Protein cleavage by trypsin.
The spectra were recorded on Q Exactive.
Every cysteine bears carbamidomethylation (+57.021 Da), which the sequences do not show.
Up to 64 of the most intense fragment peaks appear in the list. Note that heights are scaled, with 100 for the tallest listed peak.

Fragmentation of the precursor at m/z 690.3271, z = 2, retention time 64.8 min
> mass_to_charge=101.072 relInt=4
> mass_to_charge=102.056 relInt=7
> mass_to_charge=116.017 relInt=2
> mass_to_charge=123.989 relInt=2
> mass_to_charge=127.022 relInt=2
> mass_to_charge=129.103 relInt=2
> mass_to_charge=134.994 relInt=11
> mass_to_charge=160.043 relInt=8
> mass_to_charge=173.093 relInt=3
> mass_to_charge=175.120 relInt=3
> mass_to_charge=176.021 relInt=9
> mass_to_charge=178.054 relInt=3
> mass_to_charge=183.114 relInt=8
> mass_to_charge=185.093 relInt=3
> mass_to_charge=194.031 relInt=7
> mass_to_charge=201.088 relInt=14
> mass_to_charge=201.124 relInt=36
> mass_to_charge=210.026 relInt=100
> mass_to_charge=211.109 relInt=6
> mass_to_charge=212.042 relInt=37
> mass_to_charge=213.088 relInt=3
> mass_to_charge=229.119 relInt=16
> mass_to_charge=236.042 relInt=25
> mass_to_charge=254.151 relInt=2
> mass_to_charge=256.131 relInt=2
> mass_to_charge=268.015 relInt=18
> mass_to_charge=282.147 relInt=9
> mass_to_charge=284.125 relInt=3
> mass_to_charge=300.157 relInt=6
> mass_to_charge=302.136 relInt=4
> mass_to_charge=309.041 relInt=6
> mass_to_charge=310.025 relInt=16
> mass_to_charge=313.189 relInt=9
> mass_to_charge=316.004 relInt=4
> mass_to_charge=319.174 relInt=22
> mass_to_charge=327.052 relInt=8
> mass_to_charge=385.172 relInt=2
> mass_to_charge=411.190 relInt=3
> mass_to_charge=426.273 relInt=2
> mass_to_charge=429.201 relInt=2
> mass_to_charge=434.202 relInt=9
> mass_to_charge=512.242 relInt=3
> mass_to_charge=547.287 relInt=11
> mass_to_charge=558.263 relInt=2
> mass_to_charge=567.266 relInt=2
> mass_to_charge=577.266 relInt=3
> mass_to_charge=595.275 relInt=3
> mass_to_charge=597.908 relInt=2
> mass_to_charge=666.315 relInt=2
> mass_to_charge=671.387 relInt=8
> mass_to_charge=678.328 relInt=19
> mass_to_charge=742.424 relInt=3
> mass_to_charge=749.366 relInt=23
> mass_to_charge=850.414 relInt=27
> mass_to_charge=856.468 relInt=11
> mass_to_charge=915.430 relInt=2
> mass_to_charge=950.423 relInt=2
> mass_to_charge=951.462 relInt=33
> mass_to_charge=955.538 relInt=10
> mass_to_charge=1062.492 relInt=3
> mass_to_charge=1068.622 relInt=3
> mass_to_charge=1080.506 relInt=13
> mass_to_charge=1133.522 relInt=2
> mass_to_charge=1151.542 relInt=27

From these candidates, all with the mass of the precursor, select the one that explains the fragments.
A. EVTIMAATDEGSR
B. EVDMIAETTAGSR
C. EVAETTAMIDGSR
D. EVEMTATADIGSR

The answer is EVAETTAMIDGSR, option C. Tally of matched b and y ions: 4 for A, 4 for B, 13 for C and 5 for D.

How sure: 0.99
Ion assignments:
mz,ion
175.120,y1 +R
319.174,y3 +GS
434.202,y4 +D
547.287,y5 +I
678.328,y6 +M
749.366,y7 +A
850.414,y8 +T
951.462,y9 +T
1080.506,y10 +E
1151.542,y11 +A
229.119,b2 +EV
300.157,b3 +A
429.201,b4 +E
1062.492,y10-H2O
1133.522,y11-H2O
567.266,y11-H2O 2+
211.109,b2-H2O
282.147,b3-H2O
411.190,b4-H2O
512.242,b5-H2O
102.056,a1
201.124,a2
173.093,internal TA
201.088,internal AE
284.125,internal AET-H2O
302.136,internal AET
Likely interfering peptide: IAQIVNAPAASVAR/2 at m/z 690.90, with b3 313.189, b4 426.273, y7 671.387, y8 742.424, y9 856.468, y10 955.538, y11 1068.622